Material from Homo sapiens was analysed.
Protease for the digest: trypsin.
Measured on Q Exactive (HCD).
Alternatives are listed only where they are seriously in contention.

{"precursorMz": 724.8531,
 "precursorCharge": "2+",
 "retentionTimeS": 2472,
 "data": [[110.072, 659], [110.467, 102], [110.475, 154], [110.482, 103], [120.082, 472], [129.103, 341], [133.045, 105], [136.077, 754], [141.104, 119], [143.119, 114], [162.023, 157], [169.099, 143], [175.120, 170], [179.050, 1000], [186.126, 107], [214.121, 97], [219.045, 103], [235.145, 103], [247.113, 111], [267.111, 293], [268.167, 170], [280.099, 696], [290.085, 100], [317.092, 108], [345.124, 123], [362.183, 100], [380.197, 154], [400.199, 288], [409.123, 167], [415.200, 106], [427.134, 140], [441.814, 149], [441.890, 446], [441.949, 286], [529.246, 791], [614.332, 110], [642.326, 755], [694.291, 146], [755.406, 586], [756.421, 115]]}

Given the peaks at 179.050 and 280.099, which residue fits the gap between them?
Spacing 101.049 -> threonine (T), residue mass 101.048.

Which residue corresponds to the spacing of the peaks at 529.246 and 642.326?
Gap 113.080: leucine or isoleucine (L/I), residue mass 113.084.

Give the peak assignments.
179.050: y1; 280.099: y2; 427.134: y3; 694.291: y6; 400.199: b3; 529.246: b4; 642.326: b5; 755.406: b6; 409.123: y3-H2O; 235.145: a2; 614.332: a5; 141.104: PA-CO internal; 169.099: PA internal; 247.113: VM[+15.9949] internal; 267.111: HE internal; 268.167: PAV internal; 362.183: HEL-H2O internal; 380.197: HEL internal; 415.200: PAVM[+15.9949] internal; 110.072: Imm-H; 133.045: Imm-C(cam); 136.077: Imm-Y

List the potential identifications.
YVHELIPAVM[+15.9949]TC[+57.0215] - near certain, 99%